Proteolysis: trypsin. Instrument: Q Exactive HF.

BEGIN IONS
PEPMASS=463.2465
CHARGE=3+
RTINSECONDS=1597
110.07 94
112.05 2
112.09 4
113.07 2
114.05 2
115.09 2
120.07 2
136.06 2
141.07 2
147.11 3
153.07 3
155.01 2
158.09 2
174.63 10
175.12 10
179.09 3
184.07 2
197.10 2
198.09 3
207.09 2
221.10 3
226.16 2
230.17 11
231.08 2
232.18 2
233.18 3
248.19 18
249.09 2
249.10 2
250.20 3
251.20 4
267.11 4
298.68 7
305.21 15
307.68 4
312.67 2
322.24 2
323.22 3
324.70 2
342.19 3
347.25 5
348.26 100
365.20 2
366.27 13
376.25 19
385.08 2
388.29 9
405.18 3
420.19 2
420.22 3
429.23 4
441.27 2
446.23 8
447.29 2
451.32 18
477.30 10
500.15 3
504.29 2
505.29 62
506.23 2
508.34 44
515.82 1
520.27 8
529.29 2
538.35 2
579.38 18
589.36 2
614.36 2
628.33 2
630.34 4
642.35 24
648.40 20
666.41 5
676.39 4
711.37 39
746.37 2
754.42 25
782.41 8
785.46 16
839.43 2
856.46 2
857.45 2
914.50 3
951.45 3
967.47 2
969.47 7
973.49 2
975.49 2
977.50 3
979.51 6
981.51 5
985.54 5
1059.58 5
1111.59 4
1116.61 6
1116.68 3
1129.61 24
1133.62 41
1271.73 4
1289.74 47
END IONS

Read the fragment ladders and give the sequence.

The precursor at m/z 463.2465, charge 3+, has a neutral mass of 1386.718 Da.

y ladder as read from the C-terminus, with water plus a proton (19.018) as the base:
y1 451.32: +432.30 = K(+304.21)
y2 508.34: +57.02 = G
y3 579.38: +71.04 = A
y4 746.37: +166.99 = S(+79.97)
Last y ion to whole peptide (MH+): 641.35 = an unread stretch

We read the b series from the N-terminus, starting from a proton (1.007):
b1 376.25: +375.24 = A with the terminal +304.21
b2 505.29: +129.04 = E
b3 642.35: +137.06 = H

The peptide comes out as (tmtpro)-AEHS(ph)AGK(tmtpro), calculated mass 1386.715 Da.

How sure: confident, 99%
Ion assignments: 110.07: imm. H, 226.16: y1 2+, 249.10: internal EH-H2O, 267.11: internal EH, 305.21: whole tag, 312.67: b3-H2O 2+, 324.70: y4-H3PO4 2+, 348.26: a1, 376.25: b1, 405.18: b4 2+, 420.22: b6-H3PO4 2+, 451.32: y1, 477.30: a2, 505.29: b2, 508.34: y2, 579.38: y3, 614.36: a3, 642.35: b3, 648.40: y4-H3PO4, 711.37: b4-H3PO4, 746.37: y4, 782.41: b5-H3PO4, 785.46: y5-H3PO4, 839.43: b6-H3PO4, 914.50: y6-H3PO4